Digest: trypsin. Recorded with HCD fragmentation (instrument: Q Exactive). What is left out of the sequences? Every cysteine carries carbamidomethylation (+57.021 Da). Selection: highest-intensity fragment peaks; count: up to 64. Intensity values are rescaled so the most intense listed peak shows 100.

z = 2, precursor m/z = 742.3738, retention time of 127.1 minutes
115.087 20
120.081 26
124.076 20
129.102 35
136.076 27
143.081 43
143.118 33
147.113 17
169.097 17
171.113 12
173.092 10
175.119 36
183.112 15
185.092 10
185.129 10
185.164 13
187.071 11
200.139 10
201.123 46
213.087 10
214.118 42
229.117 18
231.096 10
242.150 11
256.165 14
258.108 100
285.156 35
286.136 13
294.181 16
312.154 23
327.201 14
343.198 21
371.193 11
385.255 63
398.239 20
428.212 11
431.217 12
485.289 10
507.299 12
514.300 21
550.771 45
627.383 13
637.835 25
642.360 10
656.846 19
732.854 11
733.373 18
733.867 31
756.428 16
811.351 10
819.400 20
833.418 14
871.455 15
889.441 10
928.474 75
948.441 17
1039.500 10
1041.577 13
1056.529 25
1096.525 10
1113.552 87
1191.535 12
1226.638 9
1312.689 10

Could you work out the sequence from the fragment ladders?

The precursor has m/z 742.3738 and charge 2+, which gives a neutral mass of 1482.733 Da.

y series (read from the C-terminus; start 19.018, water plus a proton):
y1 175.119: +156.101 = R
y3 385.255: +210.136 = a mass that would fit L/I + P
y4 514.300: +129.045 = E
y5 627.383: +113.083 = L/I
y6 756.428: +129.045 = E
y7 871.455: +115.027 = D
y8 928.474: +57.019 = G
y9 1056.529: +128.055 = Q
y10 1113.552: +57.023 = G
y11 1226.638: +113.086 = L/I
The gap from the last y ion to the whole peptide (MH+) is 257.10, which corresponds to a mass that would fit A + W, or C(+57.02) + P, or E + Q

The b series goes from the N-terminus, and its starting value is a proton (1.007):
b2 143.081: +142.074 = perhaps A + A
b3 258.108: +115.027 = D
b4 371.193: +113.085 = L/I
b5 428.212: +57.019 = G

What the steps support is [gap 142.074]DLGQGDELE[gap 210.136]R; they leave the rest open. I and L are not distinguished.

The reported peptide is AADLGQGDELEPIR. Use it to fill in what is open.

142.074 = AA (calculated 142.074)
210.136 = PI (calculated 210.137)
Peptide mass: 1482.731 Da (calculated).

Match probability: 99%
Ion assignments:
- 115.087: a2
- 143.081: b2
- 143.118: internal LG-28
- 171.113: internal LG
- 175.119: y1
- 187.071: internal AD
- 201.123: internal DL-28
- 229.117: internal DL
- 258.108: b3
- 343.198: a4
- 371.193: b4
- 385.255: y3
- 428.212: b5
- 514.300: y4
- 627.383: y5
- 733.373: precursor-18(2+)
- 756.428: y6
- 871.455: y7
- 928.474: y8
- 1039.500: y9-17
- 1056.529: y9
- 1096.525: y10-17
- 1113.552: y10
- 1226.638: y11